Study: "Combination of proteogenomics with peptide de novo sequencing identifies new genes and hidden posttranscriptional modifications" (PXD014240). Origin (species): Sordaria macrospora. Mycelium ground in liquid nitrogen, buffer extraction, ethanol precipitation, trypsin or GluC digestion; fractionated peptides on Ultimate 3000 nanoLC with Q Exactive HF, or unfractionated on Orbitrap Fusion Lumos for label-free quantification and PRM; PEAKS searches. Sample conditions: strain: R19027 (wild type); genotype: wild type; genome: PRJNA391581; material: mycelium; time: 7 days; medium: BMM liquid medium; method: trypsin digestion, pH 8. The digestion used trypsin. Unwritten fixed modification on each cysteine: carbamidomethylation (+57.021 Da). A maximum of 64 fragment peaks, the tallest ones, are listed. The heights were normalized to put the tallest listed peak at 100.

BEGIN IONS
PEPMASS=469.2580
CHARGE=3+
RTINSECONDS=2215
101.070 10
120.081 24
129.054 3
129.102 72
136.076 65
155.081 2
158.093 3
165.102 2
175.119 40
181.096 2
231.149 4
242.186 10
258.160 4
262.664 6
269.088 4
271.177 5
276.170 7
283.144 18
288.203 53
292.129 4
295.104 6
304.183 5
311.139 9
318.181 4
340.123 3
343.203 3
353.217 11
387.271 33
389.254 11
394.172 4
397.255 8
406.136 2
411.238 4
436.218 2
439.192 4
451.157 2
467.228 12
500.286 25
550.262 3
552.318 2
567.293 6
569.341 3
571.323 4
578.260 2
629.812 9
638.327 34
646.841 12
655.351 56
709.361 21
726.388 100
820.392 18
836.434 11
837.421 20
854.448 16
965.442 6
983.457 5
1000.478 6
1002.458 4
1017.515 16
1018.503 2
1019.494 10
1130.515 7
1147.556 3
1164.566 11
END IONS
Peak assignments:
175.119 y1
288.203 y2
387.271 y3
655.351 y6
726.388 y7
854.448 y8
1017.515 y9
646.841 y11 2+
242.186 b2
389.254 b3
552.318 b4
1019.494 b9
158.093 y1-NH3
271.177 y2-NH3
638.327 y6-NH3
709.361 y7-NH3
836.434 y8-H2O
837.421 y8-NH3
1000.478 y9-NH3
1147.556 y10-NH3
269.088 int(D(-h2o)GN)
276.170 int(KF)
283.144 int(FY-CO)
292.129 int(YQ)
311.139 int(FY)
340.123 int(AD(-h2o)GN)
567.293 int(KFYQ)
101.070 imm(Q)
120.081 imm(F)
136.076 imm(Y)
Ranked matches:
- IKFYQAD(-h2o)GNVLR - good, 85%
Modifications: dehydration on D7
Elemental formula: C65H100N18O17
Theoretical neutral mass: 1404.7514 Da
Precursor mass error: +0.6 ppm
Explained intensity: 70%
Cleavages seen: 9 of 11
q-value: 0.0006
Protein match: Fruit body lectin homologue (tap1, Q50IV4)
Measured neutral mass: 1404.752 Da
Order not fixed by the main ion series: D7-N9